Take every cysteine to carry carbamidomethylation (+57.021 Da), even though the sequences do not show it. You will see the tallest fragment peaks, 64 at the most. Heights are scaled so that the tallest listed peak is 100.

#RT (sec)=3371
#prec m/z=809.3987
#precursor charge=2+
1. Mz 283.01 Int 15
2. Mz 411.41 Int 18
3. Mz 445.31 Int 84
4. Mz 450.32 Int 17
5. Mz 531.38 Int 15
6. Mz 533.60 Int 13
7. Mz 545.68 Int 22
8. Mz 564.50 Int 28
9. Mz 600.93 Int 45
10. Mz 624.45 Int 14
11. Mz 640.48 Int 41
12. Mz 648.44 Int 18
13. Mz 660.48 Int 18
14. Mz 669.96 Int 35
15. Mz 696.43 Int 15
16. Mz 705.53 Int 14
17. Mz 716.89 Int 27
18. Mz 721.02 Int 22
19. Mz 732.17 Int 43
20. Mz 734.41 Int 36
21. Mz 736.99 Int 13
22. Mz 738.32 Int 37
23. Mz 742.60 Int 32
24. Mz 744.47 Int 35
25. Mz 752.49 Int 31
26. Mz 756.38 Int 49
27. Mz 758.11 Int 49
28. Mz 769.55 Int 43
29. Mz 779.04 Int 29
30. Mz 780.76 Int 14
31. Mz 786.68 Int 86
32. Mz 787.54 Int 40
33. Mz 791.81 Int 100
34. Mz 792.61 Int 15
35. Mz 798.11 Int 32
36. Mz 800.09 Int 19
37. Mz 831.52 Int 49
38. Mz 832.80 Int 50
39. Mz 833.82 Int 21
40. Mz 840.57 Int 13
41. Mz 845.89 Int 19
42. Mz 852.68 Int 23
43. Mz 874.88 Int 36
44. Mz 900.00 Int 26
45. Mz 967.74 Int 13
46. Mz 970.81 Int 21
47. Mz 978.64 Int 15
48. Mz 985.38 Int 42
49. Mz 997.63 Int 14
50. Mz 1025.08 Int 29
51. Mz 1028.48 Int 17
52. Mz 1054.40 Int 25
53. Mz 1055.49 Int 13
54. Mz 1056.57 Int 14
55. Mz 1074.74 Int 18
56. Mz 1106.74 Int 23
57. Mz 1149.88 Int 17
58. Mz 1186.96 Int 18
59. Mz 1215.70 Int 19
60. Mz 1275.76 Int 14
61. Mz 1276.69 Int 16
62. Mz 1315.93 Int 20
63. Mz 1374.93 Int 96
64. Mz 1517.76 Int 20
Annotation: 640.48 -> b5, 744.47 -> y7, 769.55 -> b6-H2O, 831.52 -> y8, 978.64 -> y9, 1074.74 -> y10-NH3, 1275.76 -> b11, 1374.93 -> b12
Match: NWEPIFSTNSVVQP (confidence 0.40); alternatively anything else (confidence 0.60)

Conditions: The sample is from Acanthamoeba castellanii. EVs isolated from cell-free PYG culture medium by centrifugation and exosome isolation reagent; 10 µg protein reduced, alkylated, trypsin digested in solution, desalted; nanoLC-LTQ-Orbitrap, CID, label-free. Conditions of this sample: strain: ATCC 30010; material: extracellular vesicles from culture supernatant; medium: PYG medium (proteose peptone yeast extract glucose); extract: exosome-like vesicle protein, trypsin digest, desalted. Proteins were proteolysed with trypsin. The fragmentation method was CID, and the measurements were made on LTQ Orbitrap. Low-resolution MS/MS; allow 0.5 m/z on fragment masses.